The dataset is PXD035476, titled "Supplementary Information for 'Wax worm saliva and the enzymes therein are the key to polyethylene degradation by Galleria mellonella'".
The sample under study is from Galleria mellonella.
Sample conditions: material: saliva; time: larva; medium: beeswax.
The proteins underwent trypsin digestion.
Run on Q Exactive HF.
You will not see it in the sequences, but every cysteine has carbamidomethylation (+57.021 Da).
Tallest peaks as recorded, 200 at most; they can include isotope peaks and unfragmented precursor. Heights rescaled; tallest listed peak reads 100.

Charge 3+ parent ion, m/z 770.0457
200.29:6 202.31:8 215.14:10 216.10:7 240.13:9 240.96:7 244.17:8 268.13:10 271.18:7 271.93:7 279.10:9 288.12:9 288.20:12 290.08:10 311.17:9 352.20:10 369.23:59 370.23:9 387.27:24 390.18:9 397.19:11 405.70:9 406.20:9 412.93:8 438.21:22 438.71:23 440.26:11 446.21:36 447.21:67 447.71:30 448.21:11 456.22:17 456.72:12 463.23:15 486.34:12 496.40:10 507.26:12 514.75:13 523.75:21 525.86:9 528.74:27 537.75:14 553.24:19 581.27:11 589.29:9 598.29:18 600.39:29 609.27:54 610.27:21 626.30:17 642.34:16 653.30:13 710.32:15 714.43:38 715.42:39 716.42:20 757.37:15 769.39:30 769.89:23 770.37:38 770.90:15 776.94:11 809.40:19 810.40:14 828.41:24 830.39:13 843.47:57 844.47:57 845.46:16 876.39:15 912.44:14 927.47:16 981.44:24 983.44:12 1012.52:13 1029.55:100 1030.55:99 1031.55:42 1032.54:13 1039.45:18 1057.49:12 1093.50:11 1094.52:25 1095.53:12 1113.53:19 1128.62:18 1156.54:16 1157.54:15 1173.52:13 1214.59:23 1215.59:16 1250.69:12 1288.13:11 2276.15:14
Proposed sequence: HAGGASTAGVDGITGEVADMAAPPR
Match confidence: 90%
PTMs: none
Calculated mass: 2307.0914 Da
Cleavages seen: 12 of 24
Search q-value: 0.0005
From protein: T-complex protein 1 subunit gamma (LOC113520871, A0ABM3N4B8)
Position in protein: 466-490
Residues the ladder does not order: H1-A8, D11-G12, G15-E16, M20-A21, P23-R25
Identified fragments: 240.13 (int AAP), 288.12 (int TGE), 352.20 (y3-NH3), 369.23 (y3), 370.23 (y3+i), 405.70 (y8-H2O²⁺), 406.20 (y8-H2O²⁺+i), 440.26 (y4), 589.29 (b14-H2O²⁺), 598.29 (b14²⁺), 642.34 (y6), 653.30 (b8), 710.32 (b9), 757.37 (y7), 809.40 (b10), 810.40 (b10+i), 828.41 (y8), 927.47 (y9), 981.44 (b12), 1094.52 (b13), 1095.53 (b13+i), 1113.53 (y11), 1214.59 (y12), 1215.59 (y12+i)